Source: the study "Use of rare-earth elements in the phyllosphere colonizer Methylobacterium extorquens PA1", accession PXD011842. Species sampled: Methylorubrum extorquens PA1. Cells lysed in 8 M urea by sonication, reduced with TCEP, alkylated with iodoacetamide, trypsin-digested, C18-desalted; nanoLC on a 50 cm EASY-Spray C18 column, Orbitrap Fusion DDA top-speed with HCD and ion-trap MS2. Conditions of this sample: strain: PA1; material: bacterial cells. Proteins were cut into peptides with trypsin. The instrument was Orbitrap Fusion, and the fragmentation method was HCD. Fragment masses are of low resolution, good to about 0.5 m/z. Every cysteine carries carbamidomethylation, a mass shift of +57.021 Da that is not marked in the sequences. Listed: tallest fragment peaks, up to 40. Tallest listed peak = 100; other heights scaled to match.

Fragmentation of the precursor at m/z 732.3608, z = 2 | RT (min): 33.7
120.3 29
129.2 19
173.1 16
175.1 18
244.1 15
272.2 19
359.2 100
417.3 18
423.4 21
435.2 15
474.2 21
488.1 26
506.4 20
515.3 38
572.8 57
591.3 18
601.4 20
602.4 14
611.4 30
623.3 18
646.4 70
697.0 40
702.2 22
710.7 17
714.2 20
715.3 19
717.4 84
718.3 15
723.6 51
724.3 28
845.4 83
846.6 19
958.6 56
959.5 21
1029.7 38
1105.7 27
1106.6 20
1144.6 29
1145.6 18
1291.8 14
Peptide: ATFDALKNEDSPR, 99%
PTMs: none
Elemental formula: C62H98N18O23
Monoisotopic mass: 1462.7052 Da
Precursor mass error: +1.2 ppm
Explained intensity: 82%
Bond coverage: 11 of 12
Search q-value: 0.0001
Measured neutral mass: 1462.707 Da
Fragment annotation: 359.2 (y3), 717.4 (y6), 845.4 (y7), 646.4 (y11²⁺), 572.8 (y10²⁺), 958.6 (y8), 723.6 (p-H2O²⁺), 697.0 (y12²⁺), 1029.7 (y9), 515.3 (y9²⁺), 120.3 (imm(F)), 1144.6 (y10), 1105.7 (b10), 488.1 (b5-H2O), 474.2 (y4), 423.4 (y7²⁺), 959.5 (y8 13C), 1106.6 (b10 13C), 506.4 (b5), 601.4 (b6-H2O), 846.6 (y7 13C), 272.2 (y2), 175.1 (y1), 417.3 (b4-H2O), 1145.6 (y10 13C), 173.1 (b2), 718.3 (y6 13C), 435.2 (b4), 1291.8 (y11)